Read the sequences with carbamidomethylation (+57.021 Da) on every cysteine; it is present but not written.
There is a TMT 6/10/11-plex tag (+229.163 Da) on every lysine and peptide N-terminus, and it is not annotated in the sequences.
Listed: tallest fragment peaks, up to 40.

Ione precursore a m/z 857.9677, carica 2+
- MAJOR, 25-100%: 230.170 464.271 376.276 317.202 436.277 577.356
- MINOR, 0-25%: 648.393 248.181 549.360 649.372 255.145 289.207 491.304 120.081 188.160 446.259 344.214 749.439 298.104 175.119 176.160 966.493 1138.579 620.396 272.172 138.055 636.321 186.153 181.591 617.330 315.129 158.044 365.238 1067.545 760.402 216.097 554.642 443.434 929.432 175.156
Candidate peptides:
1. SFIATSTEGTDK - 99%
Precursor mass error: +1.0 ppm | Bonds covered: 8 of 11 | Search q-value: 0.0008 | From protein: Biorientation of chromosomes in cell division 1-like 1 (Bod1l1, M0RC54) | Neutral mass: 1713.921 Da
Fragment matches: [(230.170, "whole tag"), (464.271, "b2"), (376.276, "y1"), (317.202, "b1"), (436.277, "a2"), (577.356, "b3"), (648.393, "b4"), (549.360, "a3"), (649.372, "y4"), (289.207, "a1"), (491.304, "y2"), (120.081, "imm F"), (446.259, "b2-H2O"), (749.439, "b5"), (966.493, "y7"), (1138.579, "y9"), (620.396, "a4"), (617.330, "y10-H2O^2+"), (1067.545, "y8"), (760.402, "y5-H2O")]

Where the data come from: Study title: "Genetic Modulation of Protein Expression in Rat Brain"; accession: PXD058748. This one is from Rattus norvegicus. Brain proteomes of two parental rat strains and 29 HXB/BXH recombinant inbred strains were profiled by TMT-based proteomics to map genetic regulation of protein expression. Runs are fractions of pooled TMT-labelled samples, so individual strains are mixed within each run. Sample details: material: whole brain. The protein sample was treated with trypsin for digestion. Measured on Orbitrap Fusion (HCD).